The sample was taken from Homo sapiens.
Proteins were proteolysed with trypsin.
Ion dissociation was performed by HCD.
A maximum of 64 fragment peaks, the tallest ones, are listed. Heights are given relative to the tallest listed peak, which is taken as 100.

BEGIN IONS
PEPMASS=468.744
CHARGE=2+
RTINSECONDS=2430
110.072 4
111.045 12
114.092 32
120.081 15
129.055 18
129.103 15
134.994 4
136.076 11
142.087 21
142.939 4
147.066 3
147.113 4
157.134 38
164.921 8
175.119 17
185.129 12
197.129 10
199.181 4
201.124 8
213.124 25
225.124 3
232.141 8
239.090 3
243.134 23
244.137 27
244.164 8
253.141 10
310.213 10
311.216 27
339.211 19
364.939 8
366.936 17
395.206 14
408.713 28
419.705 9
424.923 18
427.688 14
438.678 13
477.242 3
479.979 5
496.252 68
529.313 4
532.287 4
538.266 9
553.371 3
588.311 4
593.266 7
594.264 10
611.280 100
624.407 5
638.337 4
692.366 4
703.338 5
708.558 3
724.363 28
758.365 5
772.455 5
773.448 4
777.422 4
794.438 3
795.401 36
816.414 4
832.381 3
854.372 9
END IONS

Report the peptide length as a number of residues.
Its length is 8 residues.

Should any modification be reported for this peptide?
Yes, report acetylation on the N-terminus.

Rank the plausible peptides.
[+42.0106]-VAIDTGYR (very high)

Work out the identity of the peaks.
175.119: y1
395.206: y3
496.252: y4
611.280: y5
724.363: y6
795.401: y7
142.087: b1
213.124: b2
593.266: y5-H2O
114.092: a1
185.129: a2
136.076: Imm-Y

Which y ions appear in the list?
y1, y3, y4, y5, y6 and y7.

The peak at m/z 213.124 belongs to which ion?
Identity of m/z 213.124: b2 - the first 2 residues (VA), charge 1+.

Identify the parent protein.
Aldo-keto reductase family 1 member D1 (AKR1D1, P51857), residues 43 to 50.

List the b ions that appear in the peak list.
b1 and b2.